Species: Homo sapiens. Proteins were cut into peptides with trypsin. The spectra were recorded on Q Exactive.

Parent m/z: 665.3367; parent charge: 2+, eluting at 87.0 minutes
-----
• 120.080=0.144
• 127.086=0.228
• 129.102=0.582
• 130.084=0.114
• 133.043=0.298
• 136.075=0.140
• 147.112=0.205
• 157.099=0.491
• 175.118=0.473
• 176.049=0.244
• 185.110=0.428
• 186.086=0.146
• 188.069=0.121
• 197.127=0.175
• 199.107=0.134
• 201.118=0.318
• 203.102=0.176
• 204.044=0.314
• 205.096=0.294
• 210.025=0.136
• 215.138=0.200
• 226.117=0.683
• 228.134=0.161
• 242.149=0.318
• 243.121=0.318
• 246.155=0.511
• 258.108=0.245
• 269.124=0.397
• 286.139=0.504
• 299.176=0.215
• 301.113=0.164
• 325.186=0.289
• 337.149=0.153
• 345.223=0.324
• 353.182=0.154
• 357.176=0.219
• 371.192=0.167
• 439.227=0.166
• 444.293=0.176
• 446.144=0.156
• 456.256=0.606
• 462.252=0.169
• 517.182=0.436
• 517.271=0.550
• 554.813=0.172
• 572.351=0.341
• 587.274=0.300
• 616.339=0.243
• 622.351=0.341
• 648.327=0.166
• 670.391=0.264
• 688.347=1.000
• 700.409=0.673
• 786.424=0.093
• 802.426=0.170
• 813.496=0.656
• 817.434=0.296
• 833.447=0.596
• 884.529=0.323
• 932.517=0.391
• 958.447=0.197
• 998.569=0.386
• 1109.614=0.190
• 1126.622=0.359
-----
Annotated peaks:
175.118 y1 +R
246.155 y2 +A
345.223 y3 +V
444.293 y4 +V
572.351 y5 +Q
700.409 y6 +Q
813.496 y7 +L
884.529 y8 +A
998.569 y9 +N
1126.622 y10 +Q
204.044 b1 +[Carbamyl]-C[Carbamidomethyl]
446.144 b3 +QN
517.182 b4 +A
1109.614 y10-17
176.049 a1
133.043 imm C(cam)
Sequence: [Carbamyl]-C[Carbamidomethyl]QNALQQVVAR, 90%
PTMs: carbamylation on the N-terminus and carbamidomethylation on C1
Formula: C53H92N20O18S
Calculated monoisotopic mass: 1328.6619 Da
Error: -2.3 ppm
Bond coverage: 10 of 10
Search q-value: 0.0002
Source protein: Glutamine--fructose-6-phosphate aminotransferase [isomerizing] 1 (GFPT1, Q06210)
Position in protein: 620-630
Measured neutral mass: 1328.659 Da